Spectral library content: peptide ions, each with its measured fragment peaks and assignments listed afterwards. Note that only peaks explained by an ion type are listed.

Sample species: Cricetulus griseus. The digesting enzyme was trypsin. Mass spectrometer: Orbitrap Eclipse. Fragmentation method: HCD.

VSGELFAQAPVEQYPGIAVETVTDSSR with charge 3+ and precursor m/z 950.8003
226.118 71 b3-18; 268.166 24 int(APV)
339.203 66 int(PGIA); 349.183 13 y3
454.232 22 int(PVEQ); 565.258 17 y5
664.329 13 y6; 666.339 33 y13^2
666.845 44 y13^2 13C; 765.370 26 y7
803.383 10 y15-17^2; 814.421 25 b8-18
832.415 13 b8; 876.409 10 y16^2
894.414 60 y8; 903.455 28 b9
993.482 31 y9; 1046.517 14 y10-18
1064.516 51 y10; 1065.521 52 y20-17^2
1177.598 10 y11; 1234.606 13 y12
1331.681 100 y13; 1356.683 12 b13
Confidence in the match: good, 90%